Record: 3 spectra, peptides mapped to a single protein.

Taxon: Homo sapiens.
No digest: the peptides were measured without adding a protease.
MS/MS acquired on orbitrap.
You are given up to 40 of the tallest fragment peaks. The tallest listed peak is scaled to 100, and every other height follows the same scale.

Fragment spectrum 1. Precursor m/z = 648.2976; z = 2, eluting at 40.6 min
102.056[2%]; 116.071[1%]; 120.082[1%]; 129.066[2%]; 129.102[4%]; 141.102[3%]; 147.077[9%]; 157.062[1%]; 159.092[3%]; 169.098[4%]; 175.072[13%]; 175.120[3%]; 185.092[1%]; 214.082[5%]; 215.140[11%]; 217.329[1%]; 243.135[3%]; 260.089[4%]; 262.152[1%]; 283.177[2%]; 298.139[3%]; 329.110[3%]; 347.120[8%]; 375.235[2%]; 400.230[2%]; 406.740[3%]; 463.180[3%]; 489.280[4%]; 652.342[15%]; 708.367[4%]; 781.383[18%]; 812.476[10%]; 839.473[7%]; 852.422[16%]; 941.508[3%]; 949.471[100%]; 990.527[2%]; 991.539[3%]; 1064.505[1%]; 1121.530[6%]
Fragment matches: 262.152 -> y2, 375.235 -> y3, 489.280 -> y4, 652.342 -> y5, 781.383 -> y6, 852.422 -> y7, 949.471 -> y8, 1064.505 -> y9, 1121.530 -> y10, 175.072 -> b2, 347.120 -> b4, 157.062 -> b2-18, 214.082 -> b3-18, 329.110 -> b4-18, 147.077 -> a2, 141.102 -> int(PA-28), 169.098 -> int(PA), 260.089 -> int(SGD), 298.139 -> int(PAE), 102.056 -> Imm-E
Best candidate: SSGDPAEYNLRS
How sure: 99%

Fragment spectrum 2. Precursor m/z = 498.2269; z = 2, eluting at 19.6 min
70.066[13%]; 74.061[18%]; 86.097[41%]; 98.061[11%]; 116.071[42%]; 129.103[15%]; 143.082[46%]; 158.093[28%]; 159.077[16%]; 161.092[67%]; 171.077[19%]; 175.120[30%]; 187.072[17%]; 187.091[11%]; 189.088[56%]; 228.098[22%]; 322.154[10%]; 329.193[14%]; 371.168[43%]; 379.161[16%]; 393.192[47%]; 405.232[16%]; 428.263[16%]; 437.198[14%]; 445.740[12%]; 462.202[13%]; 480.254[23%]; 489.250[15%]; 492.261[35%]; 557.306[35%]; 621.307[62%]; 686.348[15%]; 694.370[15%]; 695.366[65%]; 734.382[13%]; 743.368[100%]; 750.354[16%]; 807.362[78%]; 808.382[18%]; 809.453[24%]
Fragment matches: 175.120 -> y1, 322.154 -> y2, 393.192 -> y3, 492.261 -> y4, 621.307 -> y5, 750.354 -> y6, 807.362 -> y7, 189.088 -> b2, 158.093 -> y1-17, 329.193 -> y3-64, 428.263 -> y4-64, 557.306 -> y5-64, 686.348 -> y6-64, 743.368 -> y7-64, 171.077 -> b2-18, 228.098 -> b3-18, 161.092 -> a2, 159.077 -> int(TG), 187.072 -> int(GE), 74.061 -> Imm-T
Best candidate: STGEEVAM[+15.9949]R
How sure: 99%

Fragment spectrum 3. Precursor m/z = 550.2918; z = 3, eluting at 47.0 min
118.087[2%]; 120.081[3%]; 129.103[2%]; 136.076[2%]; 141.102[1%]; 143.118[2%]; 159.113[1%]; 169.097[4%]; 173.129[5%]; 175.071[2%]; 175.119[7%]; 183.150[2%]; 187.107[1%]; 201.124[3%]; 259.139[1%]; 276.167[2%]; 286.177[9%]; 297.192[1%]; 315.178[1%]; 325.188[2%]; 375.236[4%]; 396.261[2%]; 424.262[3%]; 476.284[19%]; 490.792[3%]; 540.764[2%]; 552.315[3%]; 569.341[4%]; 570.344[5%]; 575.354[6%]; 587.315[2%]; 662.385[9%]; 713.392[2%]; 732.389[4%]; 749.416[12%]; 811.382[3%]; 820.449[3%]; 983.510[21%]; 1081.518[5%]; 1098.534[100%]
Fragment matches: 175.119 -> y1, 276.167 -> y2, 375.236 -> y3, 476.284 -> y4, 575.354 -> y5, 662.385 -> y6, 749.416 -> y7, 820.449 -> y8, 259.139 -> y2-17, 732.389 -> y7-17, 129.103 -> a2, 325.188 -> int(GGPI)
Best candidate: VGGPISSGSSASSVTVTR
How sure: 99%

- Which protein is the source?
  Prelamin-A/C (LMNA, P02545).

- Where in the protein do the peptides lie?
  STGEEVAMR (533-541), SSGDPAEYNLRS (572-583), VGGPISSGSSASSVTVTR (607-624).

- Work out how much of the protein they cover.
  covered=39; length=664 residues; coverage=6%